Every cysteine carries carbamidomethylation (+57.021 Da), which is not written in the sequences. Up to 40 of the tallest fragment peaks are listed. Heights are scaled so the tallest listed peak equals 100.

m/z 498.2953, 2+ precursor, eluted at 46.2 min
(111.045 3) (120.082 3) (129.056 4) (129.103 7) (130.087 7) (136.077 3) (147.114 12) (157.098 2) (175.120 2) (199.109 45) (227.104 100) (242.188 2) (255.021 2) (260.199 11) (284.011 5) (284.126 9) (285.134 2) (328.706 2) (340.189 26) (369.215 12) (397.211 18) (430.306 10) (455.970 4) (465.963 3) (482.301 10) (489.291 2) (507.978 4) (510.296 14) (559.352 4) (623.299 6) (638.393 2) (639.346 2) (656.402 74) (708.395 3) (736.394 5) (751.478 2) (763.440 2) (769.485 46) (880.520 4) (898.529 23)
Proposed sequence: PELPEGILK 99%
Mods: none; Elemental formula: C46H78N10O14; Theoretical neutral mass: 994.5699 Da; Precursor mass error: +6.2 ppm; Residues the ladder does not order: G6-I7
Fragment ions: y1-H2O+ = 129.10; y1-NH3+ = 130.09; y1+ = 147.11; a2+ = 199.11; b2+ = 227.10; y2-H2O+ = 242.19; y2+ = 260.20; internal PEG = 284.13; y6++ = 328.71; b3+ = 340.19; internal LPEG = 397.21; y4+ = 430.31; precursor-H2O++ = 489.29; internal PEGIL = 510.30; y5+ = 559.35; y6-H2O+ = 638.39; y6+ = 656.40; a7+ = 708.40; b7+ = 736.39; y7-H2O+ = 751.48; y7+ = 769.49; y8-H2O+ = 880.52; y8+ = 898.53

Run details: Sampled organism(s): Homo sapiens. The experiment used HCD for fragmentation.